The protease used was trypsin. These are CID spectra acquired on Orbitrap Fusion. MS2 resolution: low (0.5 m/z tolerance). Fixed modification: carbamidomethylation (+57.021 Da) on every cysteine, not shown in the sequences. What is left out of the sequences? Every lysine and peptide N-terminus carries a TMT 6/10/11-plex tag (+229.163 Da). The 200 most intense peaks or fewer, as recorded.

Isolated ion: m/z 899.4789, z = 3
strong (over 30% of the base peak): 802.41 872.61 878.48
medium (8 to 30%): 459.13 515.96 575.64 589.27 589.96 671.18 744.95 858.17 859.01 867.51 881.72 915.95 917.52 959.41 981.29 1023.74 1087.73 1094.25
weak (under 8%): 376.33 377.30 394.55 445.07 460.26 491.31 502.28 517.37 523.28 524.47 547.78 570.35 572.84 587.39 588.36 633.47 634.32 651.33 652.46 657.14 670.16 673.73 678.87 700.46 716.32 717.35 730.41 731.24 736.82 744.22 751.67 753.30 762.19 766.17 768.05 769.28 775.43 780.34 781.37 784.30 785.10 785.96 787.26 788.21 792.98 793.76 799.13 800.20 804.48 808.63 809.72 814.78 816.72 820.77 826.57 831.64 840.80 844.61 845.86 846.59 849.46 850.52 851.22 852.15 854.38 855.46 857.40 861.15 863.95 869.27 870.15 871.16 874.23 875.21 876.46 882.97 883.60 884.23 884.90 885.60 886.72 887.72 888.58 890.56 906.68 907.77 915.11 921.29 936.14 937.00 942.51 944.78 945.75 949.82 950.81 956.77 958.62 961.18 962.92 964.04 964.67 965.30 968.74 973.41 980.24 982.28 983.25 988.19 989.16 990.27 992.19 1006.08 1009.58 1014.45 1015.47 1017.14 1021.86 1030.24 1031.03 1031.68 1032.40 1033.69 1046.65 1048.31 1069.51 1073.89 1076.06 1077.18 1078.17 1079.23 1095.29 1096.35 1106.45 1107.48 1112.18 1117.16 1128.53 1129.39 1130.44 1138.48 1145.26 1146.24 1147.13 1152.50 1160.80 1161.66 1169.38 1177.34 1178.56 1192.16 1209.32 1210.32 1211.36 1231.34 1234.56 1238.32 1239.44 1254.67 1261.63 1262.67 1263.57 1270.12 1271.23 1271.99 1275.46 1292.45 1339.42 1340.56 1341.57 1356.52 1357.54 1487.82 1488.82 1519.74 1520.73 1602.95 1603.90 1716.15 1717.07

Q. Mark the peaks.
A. 376.33 -> y1 | 523.28 -> y2 | 651.33 -> y3 | 780.34 -> y4 | 867.51 -> y5 | 981.29 -> y6 | 1094.25 -> y7 | 1356.52 -> y9 | 587.39 -> b1 | 459.13 -> b4²⁺ | 515.96 -> b5²⁺ | 589.27 -> b6²⁺ | 671.18 -> b7²⁺ | 1602.95 -> b9 | 802.41 -> b9²⁺ | 858.17 -> b10²⁺ | 915.95 -> b11²⁺ | 959.41 -> b12²⁺ | 1023.74 -> b13²⁺ | 1087.73 -> b14²⁺ | 377.30 -> y1 iso1 | 524.47 -> y2 iso1 | 588.36 -> b1 iso1 | 652.46 -> y3 iso1 | 781.37 -> y4 iso1 | 982.28 -> y6 iso1 | 1095.29 -> y7 iso1 | 1357.54 -> y9 iso1 | 1603.90 -> b9 iso1

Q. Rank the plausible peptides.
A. KISENFYFDLNSEQM[Oxidation]K - 0.99